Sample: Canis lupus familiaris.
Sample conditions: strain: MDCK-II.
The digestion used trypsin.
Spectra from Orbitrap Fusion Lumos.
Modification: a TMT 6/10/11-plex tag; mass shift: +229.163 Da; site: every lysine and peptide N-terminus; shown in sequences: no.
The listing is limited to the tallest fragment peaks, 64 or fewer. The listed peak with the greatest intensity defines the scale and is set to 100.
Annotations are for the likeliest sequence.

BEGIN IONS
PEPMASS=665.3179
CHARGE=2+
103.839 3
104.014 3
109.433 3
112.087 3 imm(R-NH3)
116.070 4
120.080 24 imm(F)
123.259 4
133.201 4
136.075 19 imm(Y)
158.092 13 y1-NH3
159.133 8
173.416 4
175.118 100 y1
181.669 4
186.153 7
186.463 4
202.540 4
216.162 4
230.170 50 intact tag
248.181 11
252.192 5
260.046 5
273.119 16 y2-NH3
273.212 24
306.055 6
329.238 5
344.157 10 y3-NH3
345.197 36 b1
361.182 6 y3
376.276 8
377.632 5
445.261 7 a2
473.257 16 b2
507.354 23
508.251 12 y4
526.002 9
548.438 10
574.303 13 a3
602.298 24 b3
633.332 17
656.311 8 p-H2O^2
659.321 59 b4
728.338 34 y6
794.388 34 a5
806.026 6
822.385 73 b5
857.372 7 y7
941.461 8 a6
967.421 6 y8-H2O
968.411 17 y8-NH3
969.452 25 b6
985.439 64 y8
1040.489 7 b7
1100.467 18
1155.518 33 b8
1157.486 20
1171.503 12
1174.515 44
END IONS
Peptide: DQEGYFADR, 0.99
Formula: C55[13C]4H85N14[15N]O20
Explained intensity: 72%
Bonds covered: 8 of 8
Precursor neutral mass: 1328.621 Da
Order taken from the database: none